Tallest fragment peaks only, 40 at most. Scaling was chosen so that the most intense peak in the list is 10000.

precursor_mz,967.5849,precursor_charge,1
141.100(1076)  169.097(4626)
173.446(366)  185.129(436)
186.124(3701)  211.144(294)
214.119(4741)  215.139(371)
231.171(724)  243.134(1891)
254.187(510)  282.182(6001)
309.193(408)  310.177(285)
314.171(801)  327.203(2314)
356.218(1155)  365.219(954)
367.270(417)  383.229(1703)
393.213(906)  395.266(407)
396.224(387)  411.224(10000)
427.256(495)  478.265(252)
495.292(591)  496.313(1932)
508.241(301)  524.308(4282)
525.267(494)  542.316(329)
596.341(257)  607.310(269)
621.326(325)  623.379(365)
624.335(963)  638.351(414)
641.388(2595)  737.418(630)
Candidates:
1. NVIPALELV, 80%
2. NVIPAELLV, 10%
The order of two neighbouring residues is in doubt.
Neutral mass: 966.578 Da
Peak identities (first sequence):
ion	m/z
y(2)	231.171
y(6)	641.388
b(2)	214.119
b(3)	327.203
b(5)	495.292
b(7)	737.418
y(6)-18	623.379
b(5)-17	478.265
a(2)	186.124
internal IPA	282.182
internal ALE	314.171
internal LEL	356.218
internal IPAL	395.266
internal PALE	411.224
internal ALEL	427.256
internal PALEL	524.308

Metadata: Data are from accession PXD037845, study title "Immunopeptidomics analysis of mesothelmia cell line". This one is from Homo sapiens. Undigested sample; no protease applied. Instrument used: Orbitrap Fusion.